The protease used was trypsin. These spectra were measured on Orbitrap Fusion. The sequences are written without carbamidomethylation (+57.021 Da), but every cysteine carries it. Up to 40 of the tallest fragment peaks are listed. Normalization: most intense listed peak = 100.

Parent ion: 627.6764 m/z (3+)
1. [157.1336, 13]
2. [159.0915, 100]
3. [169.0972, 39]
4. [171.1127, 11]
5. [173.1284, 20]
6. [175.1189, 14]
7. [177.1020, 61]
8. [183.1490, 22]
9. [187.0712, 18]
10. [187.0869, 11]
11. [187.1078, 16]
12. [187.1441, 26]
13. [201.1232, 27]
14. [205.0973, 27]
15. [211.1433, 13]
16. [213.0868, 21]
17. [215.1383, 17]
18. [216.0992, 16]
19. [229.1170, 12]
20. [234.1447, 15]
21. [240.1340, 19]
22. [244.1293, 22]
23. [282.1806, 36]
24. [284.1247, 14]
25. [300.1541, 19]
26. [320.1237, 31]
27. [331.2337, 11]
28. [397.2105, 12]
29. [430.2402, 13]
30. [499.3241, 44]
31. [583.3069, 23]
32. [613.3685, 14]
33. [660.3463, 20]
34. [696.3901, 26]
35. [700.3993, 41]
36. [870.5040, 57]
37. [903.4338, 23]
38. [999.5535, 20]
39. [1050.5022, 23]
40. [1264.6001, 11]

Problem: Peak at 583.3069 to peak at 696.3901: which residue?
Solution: Peak-to-peak difference 113.0832; matches leucine or isoleucine (L/I), residue mass 113.0841.

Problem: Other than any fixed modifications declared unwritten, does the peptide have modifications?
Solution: No reportable modification.

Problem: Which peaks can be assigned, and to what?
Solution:
| m/z | ion |
|---|---|
| 331.2337 | y3 +ALK |
| 499.3241 | y5 +PA |
| 613.3685 | y6 +N |
| 700.3993 | y7 +S |
| 870.5040 | y9 +GL |
| 999.5535 | y10 +E |
| 201.1232 | b2 +LS |
| 583.3069 | b6 |
| 696.3901 | b7 +L |
| 282.1806 | b3-H2O |
| 397.2105 | b4-H2O |
| 173.1284 | a2 |
| 169.0972 | int(PA) |
| 171.1127 | int(GL) |
| 187.0712 | int(EG) |
| 187.1078 | int(SV) |
| 213.0868 | int(DP) |
| 240.1340 | int(PAA) |
| 284.1247 | int(DPA) |
| 300.1541 | int(EGL) |
| 159.0915 | immonium W |

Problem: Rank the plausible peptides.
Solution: LSVDPALWEGLSNPAALK
Match confidence: 0.99

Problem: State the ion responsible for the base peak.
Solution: m/z 159.0915 = immonium W; the immonium ion of tryptophan.

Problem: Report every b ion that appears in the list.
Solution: b2, b6 and b7.

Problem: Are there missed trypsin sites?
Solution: Missed cleavages: none.